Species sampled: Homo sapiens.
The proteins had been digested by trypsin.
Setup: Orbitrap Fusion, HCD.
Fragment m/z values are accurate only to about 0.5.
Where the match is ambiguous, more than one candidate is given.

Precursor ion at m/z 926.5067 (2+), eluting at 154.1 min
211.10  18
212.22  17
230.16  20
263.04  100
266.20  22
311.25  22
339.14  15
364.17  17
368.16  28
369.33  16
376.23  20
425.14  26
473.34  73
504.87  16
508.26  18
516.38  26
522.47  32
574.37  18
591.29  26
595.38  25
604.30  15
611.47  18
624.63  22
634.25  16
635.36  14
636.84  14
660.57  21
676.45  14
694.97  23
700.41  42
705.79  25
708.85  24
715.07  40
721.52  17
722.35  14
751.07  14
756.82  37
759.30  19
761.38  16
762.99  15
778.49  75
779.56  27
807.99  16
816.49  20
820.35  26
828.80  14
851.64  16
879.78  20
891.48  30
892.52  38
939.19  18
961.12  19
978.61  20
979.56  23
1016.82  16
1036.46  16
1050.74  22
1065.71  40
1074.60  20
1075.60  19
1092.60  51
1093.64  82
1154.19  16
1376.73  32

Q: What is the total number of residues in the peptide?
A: 16 residues.

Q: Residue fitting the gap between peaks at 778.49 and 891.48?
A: It works out to 112.99, which fits leucine or isoleucine (L/I) (residue mass 113.08).

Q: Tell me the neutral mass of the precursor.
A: Applying (m/z − 1.00728) × 2 yields 1850.999 Da.

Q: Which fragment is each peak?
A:
263.04	y2 +PF
364.17	y3 +T
1074.60	y10
634.25	b4
721.52	b5 +S
778.49	b6 +G
891.48	b7 +L
978.61	b8 +S
1092.60	b9 +N
779.56	b6 isotope

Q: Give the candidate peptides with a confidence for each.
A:
- (+229.16)-FGLSSGLSNPVSLTPF, confident